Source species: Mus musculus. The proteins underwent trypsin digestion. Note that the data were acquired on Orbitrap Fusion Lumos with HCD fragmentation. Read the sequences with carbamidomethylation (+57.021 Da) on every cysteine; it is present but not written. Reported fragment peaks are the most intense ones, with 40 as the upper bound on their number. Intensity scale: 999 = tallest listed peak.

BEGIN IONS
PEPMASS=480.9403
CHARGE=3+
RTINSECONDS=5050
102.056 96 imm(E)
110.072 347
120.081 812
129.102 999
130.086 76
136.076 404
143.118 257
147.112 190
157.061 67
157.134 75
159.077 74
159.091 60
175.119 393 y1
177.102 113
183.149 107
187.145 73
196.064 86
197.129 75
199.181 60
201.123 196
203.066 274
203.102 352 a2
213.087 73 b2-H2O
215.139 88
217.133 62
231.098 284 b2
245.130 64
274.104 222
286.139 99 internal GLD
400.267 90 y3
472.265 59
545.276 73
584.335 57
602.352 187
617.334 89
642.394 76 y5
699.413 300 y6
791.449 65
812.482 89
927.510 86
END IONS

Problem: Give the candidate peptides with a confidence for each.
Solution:
#1 TELGLDLGLEPKR: 0.99

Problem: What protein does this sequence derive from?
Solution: Protein LYRIC (Mtdh, Q80WJ7), residues 34 to 46.

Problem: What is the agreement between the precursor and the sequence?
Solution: Compared with the calculated m/z (480.9401), the error amounts to +0.5 ppm.

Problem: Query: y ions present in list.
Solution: y1, y3, y5 and y6.